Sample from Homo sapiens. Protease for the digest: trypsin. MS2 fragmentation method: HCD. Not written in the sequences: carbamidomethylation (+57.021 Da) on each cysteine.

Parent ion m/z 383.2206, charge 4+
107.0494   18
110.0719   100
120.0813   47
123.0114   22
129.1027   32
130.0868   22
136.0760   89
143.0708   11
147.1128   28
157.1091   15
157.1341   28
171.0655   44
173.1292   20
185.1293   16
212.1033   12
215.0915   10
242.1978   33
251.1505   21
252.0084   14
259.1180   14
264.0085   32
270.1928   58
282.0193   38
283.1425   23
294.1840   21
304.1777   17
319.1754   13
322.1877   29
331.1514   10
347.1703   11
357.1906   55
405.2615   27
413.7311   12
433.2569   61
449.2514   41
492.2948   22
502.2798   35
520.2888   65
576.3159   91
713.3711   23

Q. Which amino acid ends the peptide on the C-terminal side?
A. It is lysine (K).

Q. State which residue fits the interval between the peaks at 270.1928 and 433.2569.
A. Subtraction gives 163.0641, which matches the residue mass of tyrosine (Y) (163.0633).

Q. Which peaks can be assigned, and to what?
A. y1 +K 147.1128 | y2 +F 294.1840 | y5 +PNA 576.3159 | y6 +H 713.3711 | y6++ 357.1906 | y7++ +L 413.7311 | y8++ +A 449.2514 | b2 +RL 270.1928 | b3 +Y 433.2569 | b4 +S 520.2888 | y1-H2O 129.1027 | y1-NH3 130.0868 | b4-H2O 502.2798 | a2 242.1978 | a3 405.2615 | a4 492.2948 | LA-CO internal 157.1341 | LA internal 185.1293 | PN internal 212.1033 | LH internal 251.1505 | PNA internal 283.1425 | ALH internal 322.1877 | immonium H 110.0719 | immonium F 120.0813 | immonium Y 136.0760

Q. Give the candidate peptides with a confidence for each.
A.
1. RLYSLALHPNAFK 99%